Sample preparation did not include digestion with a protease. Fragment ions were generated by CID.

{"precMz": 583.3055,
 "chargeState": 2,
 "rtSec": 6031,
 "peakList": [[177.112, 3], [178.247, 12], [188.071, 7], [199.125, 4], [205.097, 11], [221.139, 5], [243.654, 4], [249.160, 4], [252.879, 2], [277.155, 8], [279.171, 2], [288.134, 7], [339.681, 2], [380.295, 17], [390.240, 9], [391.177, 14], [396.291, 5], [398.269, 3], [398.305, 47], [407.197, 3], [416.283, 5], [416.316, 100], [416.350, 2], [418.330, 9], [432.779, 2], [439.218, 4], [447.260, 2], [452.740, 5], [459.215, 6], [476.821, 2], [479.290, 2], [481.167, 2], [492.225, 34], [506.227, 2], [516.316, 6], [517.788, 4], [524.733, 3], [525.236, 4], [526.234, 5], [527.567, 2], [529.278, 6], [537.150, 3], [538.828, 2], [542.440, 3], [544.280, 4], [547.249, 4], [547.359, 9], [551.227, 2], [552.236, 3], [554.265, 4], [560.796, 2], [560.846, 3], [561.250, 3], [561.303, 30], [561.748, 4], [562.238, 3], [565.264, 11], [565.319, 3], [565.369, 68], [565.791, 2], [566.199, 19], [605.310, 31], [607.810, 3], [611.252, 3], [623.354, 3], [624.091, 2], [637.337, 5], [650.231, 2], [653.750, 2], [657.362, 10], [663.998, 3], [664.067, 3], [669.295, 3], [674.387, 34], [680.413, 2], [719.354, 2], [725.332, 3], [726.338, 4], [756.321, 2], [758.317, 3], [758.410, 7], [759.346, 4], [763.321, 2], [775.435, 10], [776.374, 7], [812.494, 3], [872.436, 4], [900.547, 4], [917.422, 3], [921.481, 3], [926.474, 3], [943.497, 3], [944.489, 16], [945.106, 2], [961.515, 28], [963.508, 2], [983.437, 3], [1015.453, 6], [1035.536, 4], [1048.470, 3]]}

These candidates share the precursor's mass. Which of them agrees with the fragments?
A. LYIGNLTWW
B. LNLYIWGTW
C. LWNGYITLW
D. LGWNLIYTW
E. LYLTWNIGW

A, sequence LYIGNLTWW.

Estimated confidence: very high
Matched peaks: 205.097: y(1), 249.160: a(2), 277.155: b(2), 390.240: b(3), 391.177: y(2), 447.260: b(4), 492.225: y(3), 544.280: b(5)-NH3, 561.303: b(5), 605.310: y(4), 657.362: b(6)-NH3, 674.387: b(6), 719.354: y(5), 758.410: b(7)-NH3, 759.346: y(6)-NH3, 775.435: b(7), 776.374: y(6), 872.436: y(7)-NH3, 943.497: b(8)-H2O, 944.489: b(8)-NH3, 961.515: b(8)